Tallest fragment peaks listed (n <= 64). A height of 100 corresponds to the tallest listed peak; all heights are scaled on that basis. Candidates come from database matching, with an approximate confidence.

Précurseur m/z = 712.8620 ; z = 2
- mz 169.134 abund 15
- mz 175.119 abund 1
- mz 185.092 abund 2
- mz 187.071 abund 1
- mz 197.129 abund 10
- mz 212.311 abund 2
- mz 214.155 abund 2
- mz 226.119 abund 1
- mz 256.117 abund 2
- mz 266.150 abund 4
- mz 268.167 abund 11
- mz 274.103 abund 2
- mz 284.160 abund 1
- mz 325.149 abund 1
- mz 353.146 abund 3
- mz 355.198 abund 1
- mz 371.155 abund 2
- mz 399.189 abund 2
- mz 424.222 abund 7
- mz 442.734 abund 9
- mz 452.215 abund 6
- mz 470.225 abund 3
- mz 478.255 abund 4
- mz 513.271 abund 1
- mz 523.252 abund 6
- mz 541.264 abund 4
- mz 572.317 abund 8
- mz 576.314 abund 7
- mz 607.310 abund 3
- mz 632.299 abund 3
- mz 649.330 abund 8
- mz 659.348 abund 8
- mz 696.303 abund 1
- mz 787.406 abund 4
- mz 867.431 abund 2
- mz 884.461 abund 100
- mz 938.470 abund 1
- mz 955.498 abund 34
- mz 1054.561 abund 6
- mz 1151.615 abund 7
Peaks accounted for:
m/z 175.119: y1+ +R
m/z 572.317: y5+
m/z 659.348: y6+ +S
m/z 787.406: y7+ +Q
m/z 884.461: y8+ +P
m/z 442.734: y8++
m/z 955.498: y9+ +A
m/z 478.255: y9++
m/z 1054.561: y10+ +V
m/z 1151.615: y11+ +P
m/z 576.314: y11++
m/z 187.071: b2+ +EG
m/z 274.103: b3+ +S
m/z 371.155: b4+ +P
m/z 470.225: b5+ +V
m/z 541.264: b6+ +A
m/z 867.431: y8-NH3+
m/z 938.470: y9-NH3+
m/z 353.146: b4-H2O+
m/z 452.215: b5-H2O+
m/z 523.252: b6-H2O+
m/z 513.271: a6+
m/z 169.134: internal PV-CO
m/z 185.092: internal SP
m/z 197.129: internal PV
m/z 226.119: internal PQ
m/z 266.150: internal SPV-H2O
m/z 268.167: internal PVA
m/z 284.160: internal SPV
m/z 355.198: internal SPVA
Peptide candidates: {"EGSPVAPQSPQATR": "99%"}
Modifications: none | Molecular formula: C59H97N19O22 | Calculated monoisotopic mass: 1423.7056 Da | Intensity explained: 90% | Organism: Brucella abortus | Precursor neutral mass: 1423.709 Da

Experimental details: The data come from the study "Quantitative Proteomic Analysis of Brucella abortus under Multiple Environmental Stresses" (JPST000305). The biological material was derived from Brucella abortus. Experimental condition: strain: 104-M; material: cells. Proteins were cut into peptides with trypsin. For these measurements the instrument was Q Exactive.